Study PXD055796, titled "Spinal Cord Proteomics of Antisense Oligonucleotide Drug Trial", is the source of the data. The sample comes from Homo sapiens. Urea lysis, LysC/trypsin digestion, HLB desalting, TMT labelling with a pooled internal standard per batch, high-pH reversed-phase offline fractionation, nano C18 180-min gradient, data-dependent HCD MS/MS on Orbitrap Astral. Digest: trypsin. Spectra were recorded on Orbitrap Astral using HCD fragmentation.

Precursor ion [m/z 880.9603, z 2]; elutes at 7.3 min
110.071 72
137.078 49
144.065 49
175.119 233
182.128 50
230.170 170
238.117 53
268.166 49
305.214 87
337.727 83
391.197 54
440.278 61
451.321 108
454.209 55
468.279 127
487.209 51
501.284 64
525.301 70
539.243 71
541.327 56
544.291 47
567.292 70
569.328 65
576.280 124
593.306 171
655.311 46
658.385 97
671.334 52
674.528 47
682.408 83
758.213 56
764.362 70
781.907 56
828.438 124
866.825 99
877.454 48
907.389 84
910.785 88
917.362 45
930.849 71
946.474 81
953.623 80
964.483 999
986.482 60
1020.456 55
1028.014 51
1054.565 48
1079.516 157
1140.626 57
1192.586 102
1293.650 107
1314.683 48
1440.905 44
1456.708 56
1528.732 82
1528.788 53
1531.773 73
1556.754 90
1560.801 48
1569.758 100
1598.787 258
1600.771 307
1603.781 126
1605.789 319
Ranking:
  (+304.21)-YTLDSLGNPSAYR - 99%
Mods: a TMTpro tag on the N-terminus | Theoretical neutral mass: 1759.9066 Da | Precursor error: -0.3 ppm | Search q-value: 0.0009 | Protein: Neurofilament medium polypeptide (NEFM, P07197) | Location: 3-15 | Species: Homo sapiens | Peptide ends: one end was not made by the enzyme | Stretches of unproven order: P9-Y12
Fragment matches: 175.12 is y1, 593.31 is y5, 764.36 is y7, 877.45 is y8, 964.48 is y9, 1079.52 is y10, 1192.59 is y11, 1293.65 is y12, 468.28 is b1, 569.33 is b2, 682.41 is b3, 1054.57 is b7, 576.28 is y5-NH3, 946.47 is y9-H2O, 1569.76 is b12-NH3, 440.28 is a1, 541.33 is a2, 305.21 is tag ion